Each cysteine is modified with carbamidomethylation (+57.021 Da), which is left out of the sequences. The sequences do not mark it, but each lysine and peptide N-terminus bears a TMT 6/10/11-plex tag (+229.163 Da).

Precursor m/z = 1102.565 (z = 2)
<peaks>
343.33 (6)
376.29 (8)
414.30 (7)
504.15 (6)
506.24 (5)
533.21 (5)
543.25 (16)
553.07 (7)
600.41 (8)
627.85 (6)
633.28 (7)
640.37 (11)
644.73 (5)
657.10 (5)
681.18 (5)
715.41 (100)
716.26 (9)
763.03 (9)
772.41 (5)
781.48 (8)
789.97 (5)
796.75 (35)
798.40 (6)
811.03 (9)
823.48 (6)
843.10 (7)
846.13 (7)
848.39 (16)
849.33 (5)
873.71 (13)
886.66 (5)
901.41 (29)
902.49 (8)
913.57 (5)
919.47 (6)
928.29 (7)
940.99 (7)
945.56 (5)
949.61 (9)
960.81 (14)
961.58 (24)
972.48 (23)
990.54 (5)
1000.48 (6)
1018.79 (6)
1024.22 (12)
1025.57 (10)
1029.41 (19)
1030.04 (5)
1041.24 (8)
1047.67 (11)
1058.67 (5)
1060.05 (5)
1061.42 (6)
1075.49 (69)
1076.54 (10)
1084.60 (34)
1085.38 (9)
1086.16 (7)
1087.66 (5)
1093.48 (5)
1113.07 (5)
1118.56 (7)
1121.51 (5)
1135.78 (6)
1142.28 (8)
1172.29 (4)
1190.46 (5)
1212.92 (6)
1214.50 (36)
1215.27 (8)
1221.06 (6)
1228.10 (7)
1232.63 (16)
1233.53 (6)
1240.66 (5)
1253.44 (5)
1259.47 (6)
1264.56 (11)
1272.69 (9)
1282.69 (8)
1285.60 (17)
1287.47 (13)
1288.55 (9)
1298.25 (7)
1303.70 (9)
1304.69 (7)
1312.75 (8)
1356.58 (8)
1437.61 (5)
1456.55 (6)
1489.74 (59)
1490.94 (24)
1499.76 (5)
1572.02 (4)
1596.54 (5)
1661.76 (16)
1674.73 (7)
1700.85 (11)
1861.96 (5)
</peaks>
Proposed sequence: LAEGDGEAGAGGAASQEQK 99%
Elemental formula: C85[13C]8H152N24[15N]2O35
Bonds covered: 16 of 18
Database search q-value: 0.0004
From protein: Ras-responsive element-binding protein 1 (RREB1, Q92766)
Taxon: Homo sapiens
Observed mass: 2203.115 Da
Stretches of unproven order: A10-G11, S15-Q16
Assignments: y1 = 376.29 | y3 = 633.28 | y5 = 848.39 | y6 = 919.47 | y7 = 990.54 | y8 = 1047.67 | y11 = 1232.63 | y12 = 1303.70 | y14 = 1489.74 | y16 = 1661.76 | y18 = 1861.96 | b1 = 343.33 | b2 = 414.30 | b3 = 543.25 | b4 = 600.41 | b5 = 715.41 | b6 = 772.41 | b7 = 901.41 | b8 = 972.48 | b9 = 1029.41 | b12 = 1214.50 | b13 = 1285.60 | b14 = 1356.58 | b17 = 1700.85 | b5 iso1 = 716.26 | y5 iso1 = 849.33 | y11 iso1 = 1233.53 | y12 iso1 = 1304.69

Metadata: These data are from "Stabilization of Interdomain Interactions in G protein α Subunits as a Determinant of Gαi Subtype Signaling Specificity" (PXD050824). Material from Homo sapiens was analysed. The protease here was trypsin. Precursors were fragmented using CID; instrument: Orbitrap Fusion. MS2 resolution: low (0.5 m/z tolerance).